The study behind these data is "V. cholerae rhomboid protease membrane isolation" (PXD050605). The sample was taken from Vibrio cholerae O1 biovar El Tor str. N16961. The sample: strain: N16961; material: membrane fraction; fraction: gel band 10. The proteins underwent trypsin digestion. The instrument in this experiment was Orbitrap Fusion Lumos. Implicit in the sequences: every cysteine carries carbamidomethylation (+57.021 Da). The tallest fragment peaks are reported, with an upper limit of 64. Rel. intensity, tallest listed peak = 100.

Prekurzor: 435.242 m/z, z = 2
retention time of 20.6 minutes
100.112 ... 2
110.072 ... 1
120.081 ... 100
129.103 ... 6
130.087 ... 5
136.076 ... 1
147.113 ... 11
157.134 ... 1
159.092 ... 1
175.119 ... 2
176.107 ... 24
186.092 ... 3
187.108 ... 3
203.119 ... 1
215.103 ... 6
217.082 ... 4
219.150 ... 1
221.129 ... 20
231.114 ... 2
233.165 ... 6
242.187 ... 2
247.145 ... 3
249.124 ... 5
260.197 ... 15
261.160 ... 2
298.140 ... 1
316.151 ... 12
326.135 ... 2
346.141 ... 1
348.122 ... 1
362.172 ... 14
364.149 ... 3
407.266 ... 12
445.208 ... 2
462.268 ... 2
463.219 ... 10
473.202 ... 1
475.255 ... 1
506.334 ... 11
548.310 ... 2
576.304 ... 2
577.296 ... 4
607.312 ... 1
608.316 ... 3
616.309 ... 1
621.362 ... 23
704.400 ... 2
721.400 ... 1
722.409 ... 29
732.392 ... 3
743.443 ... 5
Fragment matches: 147.113 [y1 +K]; 260.197 [y2 +I]; 407.266 [y3 +F]; 506.334 [y4 +V]; 621.362 [y5 +D]; 722.409 [y6 +T]; 249.124 [b2 +FT]; 364.149 [b3 +D]; 463.219 [b4 +V]; 129.103 [y1-H2O]; 130.087 [y1-NH3]; 242.187 [y2-H2O]; 704.400 [y6-H2O]; 231.114 [b2-H2O]; 346.141 [b3-H2O]; 445.208 [b4-H2O]; 221.129 [a2]; 187.108 [internal DV-CO]; 215.103 [internal DV]; 217.082 [internal TD]; 219.150 [internal VF-CO]; 233.165 [internal FI-CO]; 247.145 [internal VF]; 261.160 [internal FI]; 298.140 [internal TDV-H2O]; 316.151 [internal TDV]; 362.172 [internal DVF]; 475.255 [internal DVFI]; 120.081 [F immonium]
Sequence: FTDVFIK
Match probability: 99%
PTMs: none
Elemental formula: C43H64N8O11
Calculated monoisotopic mass: 868.4695 Da
Explained intensity: 83%
Cleavages seen: 6 of 6
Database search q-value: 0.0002
Protein: Multidrug resistance protein, putative (VC_0164, Q9KVI2)
Residues whose order the peaks leave open: none